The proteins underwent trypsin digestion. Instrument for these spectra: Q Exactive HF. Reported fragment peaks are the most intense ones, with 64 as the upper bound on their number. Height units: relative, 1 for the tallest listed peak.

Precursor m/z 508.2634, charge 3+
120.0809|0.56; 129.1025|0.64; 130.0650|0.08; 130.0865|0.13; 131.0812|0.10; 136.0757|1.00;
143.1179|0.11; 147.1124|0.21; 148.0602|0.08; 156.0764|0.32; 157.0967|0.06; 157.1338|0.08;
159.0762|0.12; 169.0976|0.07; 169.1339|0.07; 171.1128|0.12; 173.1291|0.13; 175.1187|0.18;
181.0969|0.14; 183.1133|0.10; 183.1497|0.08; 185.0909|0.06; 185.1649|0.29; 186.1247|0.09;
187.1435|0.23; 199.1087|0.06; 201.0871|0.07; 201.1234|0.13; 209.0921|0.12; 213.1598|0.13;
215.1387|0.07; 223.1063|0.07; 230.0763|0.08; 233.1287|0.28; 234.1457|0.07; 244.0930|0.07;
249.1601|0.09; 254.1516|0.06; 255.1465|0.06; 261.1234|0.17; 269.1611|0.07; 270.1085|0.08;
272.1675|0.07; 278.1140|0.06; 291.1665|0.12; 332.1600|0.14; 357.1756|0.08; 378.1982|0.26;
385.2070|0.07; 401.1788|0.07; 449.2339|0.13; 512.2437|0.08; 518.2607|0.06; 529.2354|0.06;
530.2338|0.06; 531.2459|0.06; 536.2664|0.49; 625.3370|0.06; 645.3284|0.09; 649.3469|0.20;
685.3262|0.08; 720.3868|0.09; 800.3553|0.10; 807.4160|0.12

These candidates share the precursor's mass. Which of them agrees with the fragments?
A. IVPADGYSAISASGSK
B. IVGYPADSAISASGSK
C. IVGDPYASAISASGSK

The answer is IVGDPYASAISASGSK, option C.

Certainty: near certain, 99%
Fragment ions: 129.1025 [y1-H2O], 130.0865 [y1-NH3], 136.0757 [immonium Y], 147.1124 [y1], 185.1649 [a2], 213.1598 [b2], 234.1457 [y2], 270.1085 [internal GDP], 291.1665 [y3], 332.1600 [internal PYA], 378.1982 [y4], 385.2070 [b4], 449.2339 [y5], 518.2607 [y6-H2O], 536.2664 [y6], 645.3284 [b6], 649.3469 [y7], 720.3868 [y8], 807.4160 [y9]